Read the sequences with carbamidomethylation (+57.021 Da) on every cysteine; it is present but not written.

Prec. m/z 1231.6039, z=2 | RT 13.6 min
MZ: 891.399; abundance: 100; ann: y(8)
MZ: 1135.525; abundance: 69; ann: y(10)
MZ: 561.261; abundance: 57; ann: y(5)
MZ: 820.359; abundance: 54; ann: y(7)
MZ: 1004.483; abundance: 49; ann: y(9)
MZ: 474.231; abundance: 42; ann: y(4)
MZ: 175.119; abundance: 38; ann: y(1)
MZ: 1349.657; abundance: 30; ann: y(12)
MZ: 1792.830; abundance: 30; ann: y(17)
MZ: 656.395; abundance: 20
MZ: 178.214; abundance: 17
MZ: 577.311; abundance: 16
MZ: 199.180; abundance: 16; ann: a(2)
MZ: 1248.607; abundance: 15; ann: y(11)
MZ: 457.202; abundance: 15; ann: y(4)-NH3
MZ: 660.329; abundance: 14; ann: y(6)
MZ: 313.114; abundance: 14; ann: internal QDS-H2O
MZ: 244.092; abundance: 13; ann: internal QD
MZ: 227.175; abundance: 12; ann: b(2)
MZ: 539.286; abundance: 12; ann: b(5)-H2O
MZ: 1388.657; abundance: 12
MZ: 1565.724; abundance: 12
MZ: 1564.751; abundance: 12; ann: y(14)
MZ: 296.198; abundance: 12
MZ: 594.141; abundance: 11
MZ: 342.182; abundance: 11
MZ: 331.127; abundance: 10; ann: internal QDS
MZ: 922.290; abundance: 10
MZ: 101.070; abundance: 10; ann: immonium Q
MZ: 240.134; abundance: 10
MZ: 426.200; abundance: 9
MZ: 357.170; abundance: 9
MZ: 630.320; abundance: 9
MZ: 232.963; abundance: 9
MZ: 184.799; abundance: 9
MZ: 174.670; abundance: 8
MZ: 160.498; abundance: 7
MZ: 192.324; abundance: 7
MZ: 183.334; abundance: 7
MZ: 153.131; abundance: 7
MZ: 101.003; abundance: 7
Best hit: LLQDSLGGNSQTIMIACVSPSDR (confidence 99%)
Mods: only the fixed ones; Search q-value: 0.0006; Measured neutral mass: 2461.193 Da

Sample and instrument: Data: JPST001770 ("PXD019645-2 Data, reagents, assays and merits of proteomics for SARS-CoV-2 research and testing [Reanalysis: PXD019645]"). Protease used: trypsin. Measurements were performed with Orbitrap Fusion Lumos as the instrument.